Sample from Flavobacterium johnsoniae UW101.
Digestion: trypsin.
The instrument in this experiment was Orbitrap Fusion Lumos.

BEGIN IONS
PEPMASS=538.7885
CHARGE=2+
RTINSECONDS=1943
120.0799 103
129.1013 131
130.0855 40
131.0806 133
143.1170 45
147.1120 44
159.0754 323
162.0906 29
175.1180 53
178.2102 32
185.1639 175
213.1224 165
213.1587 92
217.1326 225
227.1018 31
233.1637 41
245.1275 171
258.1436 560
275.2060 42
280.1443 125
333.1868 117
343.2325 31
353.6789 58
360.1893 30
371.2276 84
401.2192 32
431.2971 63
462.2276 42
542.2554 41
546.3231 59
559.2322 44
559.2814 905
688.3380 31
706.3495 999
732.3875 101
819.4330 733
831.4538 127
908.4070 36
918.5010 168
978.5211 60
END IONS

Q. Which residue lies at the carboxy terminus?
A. R, arginine.

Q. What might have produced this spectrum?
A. SAVIFPEGTR, 99%

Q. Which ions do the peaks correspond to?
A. y6 = 706.3495, y5 = 559.2814, y7 = 819.4330, b3 = 258.1436, b2 = 159.0754, int(FP-CO) = 217.1326, int(VI-CO) = 185.1639, int(FP) = 245.1275, y8 = 918.5010, a2 = 131.0806, y5^2 = 280.1443, y3 = 333.1868, immonium F = 120.0799, int(VI) = 213.1587, b4 = 371.2276, y6^2 = 353.6789, y1 = 175.1180, y4 = 462.2276, y5-NH3 = 542.2554, y7-H2O^2 = 401.2192, y6-H2O = 688.3380, a4 = 343.2325, int(PE) = 227.1018

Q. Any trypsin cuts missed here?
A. No site was missed.

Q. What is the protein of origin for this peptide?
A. Phospholipid/glycerol acyltransferase (Fjoh_0969, A5FLB1), residues 152 to 161.

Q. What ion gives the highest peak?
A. m/z: 706.3495 | Ion: y6 | Description: the last 6 residues (FPEGTR), charge 1+

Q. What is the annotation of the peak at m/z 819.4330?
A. The m/z 819.4330 peak is y7, meaning the last 7 residues (IFPEGTR), charge 1+.